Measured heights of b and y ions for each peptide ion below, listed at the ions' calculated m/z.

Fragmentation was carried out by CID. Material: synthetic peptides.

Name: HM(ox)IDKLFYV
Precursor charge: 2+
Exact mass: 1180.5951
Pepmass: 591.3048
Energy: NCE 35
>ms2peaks
257.110 [3] b4++
281.150 [326] y2+
285.102 [185] b2+
321.157 [1] b5++
335.202 [6] y5++
377.699 [9] b6++
398.186 [58] b3+
428.218 [64] y3+
449.258 [25] y7++
451.234 [178] b7++
513.213 [159] b4+
522.775 [31] y8++
532.765 [1000] b8++
541.302 [34] y4+
641.308 [91] b5+
669.397 [56] y5+
754.392 [117] b6+
784.424 [86] y6+
897.508 [320] y7+
901.460 [424] b7+
1044.543 [206] y8+
1064.523 [18] b8+

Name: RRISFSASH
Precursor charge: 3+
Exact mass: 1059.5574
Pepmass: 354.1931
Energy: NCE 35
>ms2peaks
122.058 [1] y2++
156.077 [443] y1+
157.108 [45] b2++
157.577 [4] y3++
201.093 [10] y4++
213.650 [6] b3++
243.109 [50] y2+
257.166 [12] b4++
274.627 [11] y5++
313.210 [11] b2+
314.146 [25] y3+
318.143 [5] y6++
330.701 [20] b5++
374.217 [44] b6++
374.685 [23] y7++
401.178 [97] y4+
409.735 [187] b7++
426.294 [8] b3+
453.251 [1000] b8++
513.326 [5] b4+
548.246 [18] y5+
635.278 [6] y6+
660.394 [2] b5+
747.426 [1] b6+
748.362 [4] y7+
818.463 [3] b7+

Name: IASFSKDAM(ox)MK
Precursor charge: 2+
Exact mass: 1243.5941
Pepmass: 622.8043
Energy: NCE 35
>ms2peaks
185.128 [59] b2+
272.160 [437] b3+
278.153 [89] y2+
306.130 [31] y5++
370.177 [79] y6++
375.195 [53] b7++
413.694 [75] y7++
419.229 [30] b4+
425.189 [78] y3+
484.231 [67] b9++
487.228 [293] y8++
496.226 [545] y4+
506.261 [37] b5+
530.744 [1000] y9++
566.262 [958] y10++
611.253 [273] y5+
634.356 [46] b6+
739.348 [190] y6+
749.383 [429] b7+
820.420 [106] b8+
826.380 [473] y7+
967.455 [148] b9+
973.448 [526] y8+
1060.480 [264] y9+
1098.496 [242] b10+
1131.517 [31] y10+

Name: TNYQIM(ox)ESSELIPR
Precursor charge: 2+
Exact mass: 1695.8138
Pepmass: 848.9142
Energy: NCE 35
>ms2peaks
272.172 [538] y2+
379.161 [28] b3+
385.256 [237] y3+
401.227 [1] y7++
498.340 [121] y4+
507.220 [32] b4+
539.266 [1] y9++
595.808 [4] y10++
620.304 [80] b5+
627.382 [62] y5+
659.837 [31] y11++
714.414 [103] y6+
741.369 [250] y12++
767.339 [44] b6+
798.390 [11] y13++
801.446 [119] y7+
896.382 [46] b7+
930.489 [124] y8+
983.414 [35] b8+
1070.446 [31] b9+
1077.525 [318] y9+
1190.609 [192] y10+
1199.489 [70] b10+
1312.573 [306] b11+
1318.667 [97] y11+
1425.657 [1000] b12+
1481.730 [34] y12+
1522.709 [14] b13+

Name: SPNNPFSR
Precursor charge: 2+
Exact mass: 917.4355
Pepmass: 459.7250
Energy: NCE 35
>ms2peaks
175.119 [48] y1+
185.092 [94] b2+
253.640 [34] y4++
262.151 [104] y2+
299.135 [21] b3+
367.683 [137] y6++
409.219 [67] y3+
413.178 [344] b4+
416.209 [562] y7++
506.272 [1000] y4+
510.231 [9] b5+
620.315 [324] y5+
657.299 [33] b6+
734.358 [329] y6+
744.331 [17] b7+
831.411 [13] y7+

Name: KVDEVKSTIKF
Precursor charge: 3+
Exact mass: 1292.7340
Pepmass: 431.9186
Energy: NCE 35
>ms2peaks
166.086 [183] y1+
172.102 [1] b3++
204.136 [1] y3++
228.171 [31] b2+
254.660 [4] y4++
286.158 [1] b5++
294.181 [52] y2+
298.176 [28] y5++
343.198 [44] b3+
350.205 [7] b6++
362.224 [51] y6++
393.721 [15] b7++
407.265 [39] y3+
411.758 [1000] y7++
444.245 [25] b8++
472.240 [162] b4+
476.279 [51] y8++
500.787 [59] b9++
508.313 [40] y4+
533.793 [141] y9++
564.835 [295] b10++
571.309 [109] b5+
583.327 [281] y10++
595.345 [230] y5+
699.404 [42] b6+
723.440 [20] y6+
786.436 [12] b7+
822.508 [7] y7+
887.483 [3] b8+
951.551 [1] y8+
1000.567 [43] b9+
1066.578 [1] y9+

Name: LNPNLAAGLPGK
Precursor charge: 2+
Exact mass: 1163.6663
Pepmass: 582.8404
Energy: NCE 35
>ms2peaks
204.134 [8] y2+
228.134 [121] b2+
301.187 [174] y3+
307.187 [1] y7++
325.187 [12] b3+
363.729 [1] y8++
414.271 [24] y4+
420.751 [1] y9++
439.230 [5] b4+
469.277 [1000] y10++
471.293 [59] y5+
526.298 [24] y11++
542.330 [58] y6+
552.314 [38] b5+
613.367 [88] y7+
623.351 [21] b6+
694.388 [20] b7+
726.451 [27] y8+
751.410 [19] b8+
840.494 [12] y9+
864.494 [126] b9+
937.547 [451] y10+
961.547 [5] b10+
1018.568 [3] b11+
1051.589 [2] y11+

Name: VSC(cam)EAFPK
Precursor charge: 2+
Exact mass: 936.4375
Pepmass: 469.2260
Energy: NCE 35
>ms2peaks
147.113 [28] y1+
187.108 [232] b2+
244.166 [323] y2+
296.160 [1] y5++
347.138 [23] b3+
376.176 [608] y6++
391.234 [245] y3+
419.692 [228] y7++
462.271 [125] y4+
476.181 [12] b4+
547.218 [127] b5+
591.314 [225] y5+
694.286 [249] b6+
751.344 [1000] y6+
791.339 [45] b7+
838.376 [421] y7+

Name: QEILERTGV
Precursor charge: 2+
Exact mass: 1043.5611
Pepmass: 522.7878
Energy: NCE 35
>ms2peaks
175.108 [37] y2+
258.108 [151] b2+
276.155 [101] y3+
281.153 [1] y5++
337.695 [67] y6++
371.193 [153] b3+
385.214 [17] b6++
394.237 [210] y7++
432.257 [1000] y4+
435.738 [43] b7++
458.759 [5] y8++
464.248 [110] b8++
484.277 [49] b4+
561.299 [905] y5+
613.319 [31] b5+
674.383 [654] y6+
769.420 [37] b6+
787.467 [324] y7+
870.468 [12] b7+
916.510 [10] y8+
927.489 [4] b8+

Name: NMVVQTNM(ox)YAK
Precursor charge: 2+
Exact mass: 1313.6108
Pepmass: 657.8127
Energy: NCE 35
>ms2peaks
218.150 [78] y2+
246.091 [206] b2+
345.159 [627] b3+
372.173 [9] y6++
381.213 [62] y3+
436.203 [20] y7++
444.228 [262] b4+
485.737 [31] y8++
528.249 [54] y4+
535.271 [86] y9++
572.286 [77] b5+
600.791 [59] y10++
642.292 [147] y5+
673.334 [49] b6+
743.339 [312] y6+
787.377 [19] b7+
871.398 [647] y7+
934.412 [39] b8+
970.466 [1000] y8+
1069.535 [409] y9+
1097.475 [24] b9+
1168.513 [121] b10+
1200.575 [1] y10+

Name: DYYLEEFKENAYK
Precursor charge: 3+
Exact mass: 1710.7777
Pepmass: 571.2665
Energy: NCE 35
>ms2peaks
191.110 [13] y3++
248.132 [1] y4++
279.098 [208] b2+
310.176 [5] y2+
312.653 [4] y5++
376.701 [13] y6++
381.213 [5] y3+
442.161 [77] b3+
495.256 [14] y4+
514.756 [35] y8++
544.750 [26] b8++
555.245 [27] b4+
579.277 [88] y9++
609.272 [5] b9++
624.299 [22] y5+
635.819 [545] y10++
666.293 [7] b10++
684.288 [16] b5+
701.812 [7] b11++
717.351 [1000] y11++
752.394 [8] y6+
783.343 [9] b12++
798.883 [19] y12++
813.330 [10] b6+
899.462 [6] y7+
960.399 [4] b7+
1028.505 [3] y8+
1088.494 [1] b8+
1157.547 [1] y9+
1217.536 [1] b9+
1270.631 [1] y10+
1402.616 [1] b11+

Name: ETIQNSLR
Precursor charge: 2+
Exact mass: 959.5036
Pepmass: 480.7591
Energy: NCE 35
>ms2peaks
175.119 [157] y1+
231.098 [38] b2+
245.143 [21] y4++
288.203 [216] y2+
309.172 [206] y5++
344.182 [29] b3+
365.714 [287] y6++
375.235 [413] y3+
416.238 [25] y7++
472.240 [838] b4+
489.278 [1000] y4+
586.283 [29] b5+
617.337 [478] y5+
673.315 [9] b6+
730.421 [135] y6+
786.399 [24] b7+
831.468 [28] y7+